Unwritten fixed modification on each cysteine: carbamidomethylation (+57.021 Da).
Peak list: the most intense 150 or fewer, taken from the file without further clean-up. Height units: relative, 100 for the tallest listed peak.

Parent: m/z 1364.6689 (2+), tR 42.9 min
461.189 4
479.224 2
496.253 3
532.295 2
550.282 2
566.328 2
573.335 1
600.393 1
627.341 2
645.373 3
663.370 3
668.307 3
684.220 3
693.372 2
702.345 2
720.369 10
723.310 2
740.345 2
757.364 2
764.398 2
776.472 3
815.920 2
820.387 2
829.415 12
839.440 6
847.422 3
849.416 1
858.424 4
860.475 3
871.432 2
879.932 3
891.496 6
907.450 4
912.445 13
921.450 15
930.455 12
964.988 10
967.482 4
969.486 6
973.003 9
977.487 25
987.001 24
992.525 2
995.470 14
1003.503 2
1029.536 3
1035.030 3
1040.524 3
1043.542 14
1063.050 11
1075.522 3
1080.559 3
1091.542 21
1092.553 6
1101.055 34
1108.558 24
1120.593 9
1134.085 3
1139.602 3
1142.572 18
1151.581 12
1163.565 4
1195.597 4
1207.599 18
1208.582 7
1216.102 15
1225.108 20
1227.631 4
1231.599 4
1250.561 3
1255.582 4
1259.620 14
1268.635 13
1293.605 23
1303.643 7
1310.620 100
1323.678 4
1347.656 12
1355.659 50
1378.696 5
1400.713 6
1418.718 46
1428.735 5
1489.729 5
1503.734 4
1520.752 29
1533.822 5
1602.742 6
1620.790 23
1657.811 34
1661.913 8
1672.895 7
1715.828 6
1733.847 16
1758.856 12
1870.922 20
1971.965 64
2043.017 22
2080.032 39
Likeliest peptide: GPLNNW[Trp->Kynurenin]ATHLSDPLHTTIIDTFSSS
Match probability: 0.90
Alternatives: none close
Mods: oxidation to kynurenine on W6; Error: +3.4 ppm; Backbone bonds with an ion: 18 of 24; Measured neutral mass: 2727.323 Da
Matched peaks: 479.224 b_5-NH3, 496.253 b_5, 740.345 b_7-NH3, 757.364 b_7, 829.415 b_15++, 879.932 b_16++, 921.450 b_17-H2O++, 930.455 b_17++, 967.482 a_9, 977.487 y_18-H2O++, 987.001 b_18++, 995.470 b_9, 1035.030 b_19-NH3++, 1043.542 b_19++, 1080.559 a_10, 1091.542 b_10-NH3, 1092.553 b_10-NH3 iso1, 1101.055 b_20++, 1108.558 b_10, 1142.572 b_21-H2O++, 1151.581 b_21++, 1195.597 b_11, 1208.582 y_11, 1216.102 b_22-H2O++, 1225.108 b_22++, 1259.620 b_23-H2O++, 1268.635 b_23++, 1303.643 y_12-H2O, 1310.620 b_12, 1355.659 parent-H2O++, 1400.713 y_13-H2O, 1418.718 y_13, 1503.734 b_14-NH3, 1520.752 b_14, 1620.790 y_15, 1657.811 b_15, 1733.847 y_16, 1758.856 b_16, 1870.922 y_17, 1971.965 y_18, 2043.017 y_19

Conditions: Organism of origin: Arabidopsis thaliana. Sample conditions: strain: Col-0; time: 2.5 weeks growth; medium: soil, 16 hour photoperiod. Digestion of the proteins employed trypsin. Instrument of acquisition: Q Exactive.